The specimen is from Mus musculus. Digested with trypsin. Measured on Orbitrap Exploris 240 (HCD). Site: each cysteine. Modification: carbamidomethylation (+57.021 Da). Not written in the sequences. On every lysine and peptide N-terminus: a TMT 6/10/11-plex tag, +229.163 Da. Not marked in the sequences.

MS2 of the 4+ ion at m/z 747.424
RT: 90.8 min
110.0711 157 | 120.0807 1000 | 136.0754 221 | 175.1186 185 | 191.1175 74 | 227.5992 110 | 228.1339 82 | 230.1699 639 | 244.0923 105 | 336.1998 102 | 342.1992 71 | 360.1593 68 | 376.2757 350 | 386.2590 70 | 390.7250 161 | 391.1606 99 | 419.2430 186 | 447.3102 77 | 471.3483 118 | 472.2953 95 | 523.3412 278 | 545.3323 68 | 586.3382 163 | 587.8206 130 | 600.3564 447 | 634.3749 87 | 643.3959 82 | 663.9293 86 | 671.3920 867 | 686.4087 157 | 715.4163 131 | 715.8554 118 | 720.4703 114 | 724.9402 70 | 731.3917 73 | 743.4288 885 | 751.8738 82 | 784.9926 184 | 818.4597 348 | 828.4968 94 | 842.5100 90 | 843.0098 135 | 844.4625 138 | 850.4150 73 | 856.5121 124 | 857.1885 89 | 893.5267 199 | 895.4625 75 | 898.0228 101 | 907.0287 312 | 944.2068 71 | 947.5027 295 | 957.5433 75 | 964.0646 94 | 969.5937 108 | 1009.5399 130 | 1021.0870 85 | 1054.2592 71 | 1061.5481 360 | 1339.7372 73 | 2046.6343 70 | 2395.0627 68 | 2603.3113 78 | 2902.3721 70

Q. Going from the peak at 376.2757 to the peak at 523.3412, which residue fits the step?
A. Observed 147.0655, residue mass 147.0684, matched to phenylalanine (F).

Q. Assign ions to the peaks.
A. 376.2757 (y1+ +K), 523.3412 (y2+ +F), 686.4087 (y3+ +Y), 743.4288 (y4+ +G), 856.5121 (y5+ +I), 969.5937 (y6+ +L), 663.9293 (y7++ +K), 720.4703 (y8++ +I), 784.9926 (y9++ +E), 842.5100 (y10++ +D), 907.0287 (y11++ +E), 472.2953 (b2+ +EL), 600.3564 (b3+ +Q), 671.3920 (b4+ +A), 818.4597 (b5+ +F), 947.5027 (b6+ +E), 1061.5481 (b7+ +N), 1009.5399 (b13++), 898.0228 (y11-H2O++), 643.3959 (a4+), 228.1339 (internal-NI), 244.0923 (internal-EN), 391.1606 (internal-FEN), 471.3483 (internal-IK), 715.4163 (internal-DEIK), 120.0807 (imm. F), 136.0754 (imm. Y), 230.1699 (intact tag), 843.0098 (y10++ M+1)

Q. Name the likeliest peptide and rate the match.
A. ELQAFENIEDEIKLIGYFK
Confidence: 0.99

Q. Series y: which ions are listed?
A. y1, y2, y3, y4, y5, y6, y7, y8, y9, y10 and y11.

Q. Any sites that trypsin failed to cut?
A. The missed-cleavage count is 1, with no cut after K13.

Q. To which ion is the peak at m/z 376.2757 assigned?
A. m/z 376.2757 is y1+: the last residue (K), charge 1+.

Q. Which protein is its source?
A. Calsequestrin-1 (Casq1, O09165), residues 169 to 187.